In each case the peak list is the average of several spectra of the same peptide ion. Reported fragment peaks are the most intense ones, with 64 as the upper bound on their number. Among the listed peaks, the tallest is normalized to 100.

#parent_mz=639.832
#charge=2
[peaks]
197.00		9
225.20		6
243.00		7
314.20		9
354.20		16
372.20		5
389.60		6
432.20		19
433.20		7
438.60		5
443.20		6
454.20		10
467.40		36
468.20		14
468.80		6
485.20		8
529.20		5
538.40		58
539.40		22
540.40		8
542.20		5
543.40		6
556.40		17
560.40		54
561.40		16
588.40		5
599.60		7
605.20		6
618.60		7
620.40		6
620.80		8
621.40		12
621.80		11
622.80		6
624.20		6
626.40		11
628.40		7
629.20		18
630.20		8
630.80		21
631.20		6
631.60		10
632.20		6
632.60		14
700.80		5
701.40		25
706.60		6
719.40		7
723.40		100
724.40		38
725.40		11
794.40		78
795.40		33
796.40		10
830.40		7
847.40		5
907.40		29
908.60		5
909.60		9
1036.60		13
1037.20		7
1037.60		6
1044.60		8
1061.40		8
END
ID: EIELAYQDVAK
P(correct): 99%
Modified residues: none | Chemical formula: C57H91N13O20 | Monoisotopic mass: 1277.6503 Da
Assignments: y6 = 723.40; y7 = 794.40; b5-18 = 538.40; y5 = 560.40; y6+i = 724.40; b4-18 = 467.40; y7+i = 795.40; y8 = 907.40; b6-18 = 701.40; b5-18+i = 539.40; prec-18(2+) = 630.80; y4 = 432.20; b5 = 556.40; y5+i = 561.40; b3-18 = 354.20; b4-18+i = 468.20; y9 = 1036.60; y8(2+) = 454.20; b9 = 1061.40; b4 = 485.20; b9-17 = 1044.60; y4+i = 433.20; b7-17 = 830.40; b2 = 243.00; b6 = 719.40; y5-17 = 543.40; b2-18 = 225.20; y8+i = 908.60; b3 = 372.20; b7 = 847.40; y5-18 = 542.20

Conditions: Derived from Danio rerio. Which fragmentation method? CID. MS2 resolution: low (0.5 m/z tolerance).